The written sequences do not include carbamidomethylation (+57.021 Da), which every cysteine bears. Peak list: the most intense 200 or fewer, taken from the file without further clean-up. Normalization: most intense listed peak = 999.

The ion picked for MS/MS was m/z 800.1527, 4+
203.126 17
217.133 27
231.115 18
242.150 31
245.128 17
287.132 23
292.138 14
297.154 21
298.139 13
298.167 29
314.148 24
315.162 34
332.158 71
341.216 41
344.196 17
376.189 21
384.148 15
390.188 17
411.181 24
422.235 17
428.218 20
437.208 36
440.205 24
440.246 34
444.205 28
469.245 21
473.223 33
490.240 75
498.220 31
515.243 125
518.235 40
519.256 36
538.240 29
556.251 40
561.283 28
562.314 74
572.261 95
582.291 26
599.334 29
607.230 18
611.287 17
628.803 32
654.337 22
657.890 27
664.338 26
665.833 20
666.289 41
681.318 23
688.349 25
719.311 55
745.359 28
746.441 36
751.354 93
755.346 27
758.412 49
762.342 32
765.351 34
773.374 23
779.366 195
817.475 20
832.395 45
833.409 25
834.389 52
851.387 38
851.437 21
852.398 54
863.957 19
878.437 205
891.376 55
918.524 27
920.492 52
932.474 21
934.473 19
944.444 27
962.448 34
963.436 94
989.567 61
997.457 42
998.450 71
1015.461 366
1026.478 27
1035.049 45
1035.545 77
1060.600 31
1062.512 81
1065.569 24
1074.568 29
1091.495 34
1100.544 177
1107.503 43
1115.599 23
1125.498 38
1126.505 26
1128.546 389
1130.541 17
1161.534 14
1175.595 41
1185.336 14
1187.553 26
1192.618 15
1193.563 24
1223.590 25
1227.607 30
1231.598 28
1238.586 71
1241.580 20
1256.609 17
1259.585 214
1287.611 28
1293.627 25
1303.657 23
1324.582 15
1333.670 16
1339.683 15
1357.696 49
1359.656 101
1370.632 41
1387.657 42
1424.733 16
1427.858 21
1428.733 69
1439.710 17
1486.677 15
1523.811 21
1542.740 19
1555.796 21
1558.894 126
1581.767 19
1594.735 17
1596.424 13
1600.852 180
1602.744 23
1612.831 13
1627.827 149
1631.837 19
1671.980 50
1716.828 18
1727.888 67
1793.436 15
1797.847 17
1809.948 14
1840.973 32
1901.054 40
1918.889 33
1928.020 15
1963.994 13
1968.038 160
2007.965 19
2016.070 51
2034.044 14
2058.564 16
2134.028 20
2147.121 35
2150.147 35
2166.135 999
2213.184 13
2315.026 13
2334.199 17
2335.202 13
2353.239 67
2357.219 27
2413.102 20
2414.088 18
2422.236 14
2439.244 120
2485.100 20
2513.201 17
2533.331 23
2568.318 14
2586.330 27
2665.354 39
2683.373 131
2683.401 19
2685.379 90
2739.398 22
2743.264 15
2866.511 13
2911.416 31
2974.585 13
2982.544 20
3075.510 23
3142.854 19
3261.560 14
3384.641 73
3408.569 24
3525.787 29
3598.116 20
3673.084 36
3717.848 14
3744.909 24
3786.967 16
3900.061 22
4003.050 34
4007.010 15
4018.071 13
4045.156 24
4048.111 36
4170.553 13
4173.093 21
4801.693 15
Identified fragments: 562.31 -> y4, 746.44 -> y6 +AL, 817.48 -> y7 +A, 918.52 -> y8 +T, 989.57 -> y9 +A, 1060.60 -> y10 +A, 599.33 -> y11^2 +H, 1357.70 -> y12 +C, 1428.73 -> y13 +A, 1627.83 -> y15 +AQ, 863.96 -> y16^2 +V, 920.49 -> y17^2 +L, 1968.04 -> y19 +GA, 1035.05 -> y20^2 +T, 2166.14 -> y21 +P, 2439.24 -> y23 +SW, 2586.33 -> y24 +F, 2683.37 -> y25 +P, 444.21 -> b4, 515.24 -> b5 +A, 1287.61 -> b12, 1339.68 -> y12-18, 1074.57 -> y21-18^2, 2334.20 -> y22-18, 2422.24 -> y23-17, 2568.32 -> y24-18, 2665.35 -> y25-18, 1333.67 -> y25-17^2, 298.14 -> b3-18, 498.22 -> b5-17, 1015.46 -> b9-17, 242.15 -> GAL internal, 297.15 -> QAP internal, 314.15 -> PFS-18 internal, 332.16 -> PFS internal, 341.22 -> GALV internal, 1035.55 -> y20^2 13C, 2335.20 -> y22-18 13C
Best match: DLSQAPFSWPTGALVAQACHAATAALHLHR
Assignment confidence: near certain, 98%
Molecular formula: C142H217N43O40S | Intensity explained: 34% | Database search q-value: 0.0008 | Organism: Mus musculus

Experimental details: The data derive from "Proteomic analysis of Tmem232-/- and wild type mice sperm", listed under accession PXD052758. Sample source (organism): Mus musculus. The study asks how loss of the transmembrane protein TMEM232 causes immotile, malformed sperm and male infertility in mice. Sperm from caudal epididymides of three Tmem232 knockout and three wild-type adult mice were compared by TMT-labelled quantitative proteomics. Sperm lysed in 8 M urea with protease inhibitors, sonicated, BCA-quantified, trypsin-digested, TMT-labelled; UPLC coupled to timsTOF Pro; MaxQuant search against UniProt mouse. Recorded for this sample: material: sperm from caudal epididymis; time: 8 weeks old; multiplexed genotypes: Tmem232 knockout and wild type. The digestion used trypsin. The mass spectrometer was timsTOF Pro. The peak lists were processed by MaxQuant, which moves fragments of known charge to their 1+ m/z.